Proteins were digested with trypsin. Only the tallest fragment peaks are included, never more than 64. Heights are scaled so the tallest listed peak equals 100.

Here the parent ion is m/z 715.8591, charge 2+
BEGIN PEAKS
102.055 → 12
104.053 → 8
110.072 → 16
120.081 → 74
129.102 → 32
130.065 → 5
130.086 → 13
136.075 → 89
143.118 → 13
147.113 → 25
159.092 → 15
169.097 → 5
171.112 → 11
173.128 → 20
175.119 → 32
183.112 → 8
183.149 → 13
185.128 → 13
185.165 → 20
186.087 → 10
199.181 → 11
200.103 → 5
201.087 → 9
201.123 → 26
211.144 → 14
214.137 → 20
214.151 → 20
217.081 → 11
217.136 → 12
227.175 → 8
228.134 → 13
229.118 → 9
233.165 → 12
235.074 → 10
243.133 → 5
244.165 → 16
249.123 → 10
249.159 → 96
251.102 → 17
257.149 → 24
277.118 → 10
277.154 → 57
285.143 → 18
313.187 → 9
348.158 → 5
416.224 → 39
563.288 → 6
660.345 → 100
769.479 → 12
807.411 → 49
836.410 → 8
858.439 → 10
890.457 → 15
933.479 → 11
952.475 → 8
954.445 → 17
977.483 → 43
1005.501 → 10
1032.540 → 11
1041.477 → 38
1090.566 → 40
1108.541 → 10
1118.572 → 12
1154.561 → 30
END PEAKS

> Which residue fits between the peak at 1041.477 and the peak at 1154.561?
Observed 113.084, residue mass 113.084, matched to leucine or isoleucine (L/I).

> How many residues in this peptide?
The peptide has 12 residues.

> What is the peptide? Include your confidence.
YILSM(+15.99)FPFPSGR
Estimated confidence: 0.99

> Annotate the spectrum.
ion	m/z
y6	660.345
a2	249.159
immonium Y	136.075
immonium F	120.081
b2	277.154
y7	807.411
y9-CH4SO	977.483
y10-CH4SO	1090.566
y4	416.224
y9	1041.477
y1	175.119
y10	1154.561
internal-LS	201.123
internal-LS-CO	173.128
y8	954.445
internal-IL-CO	199.181
internal-SM(+15.99)	235.074
internal-LS-H2O	183.112
internal-IL	227.175
immonium M	104.053
y5	563.288
internal-LSM(+15.99)	348.158

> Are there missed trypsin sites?
No.

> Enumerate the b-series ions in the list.
b2.

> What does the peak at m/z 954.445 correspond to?
m/z 954.445 is y8: the last 8 residues (MFPFPSGR), charge 1+.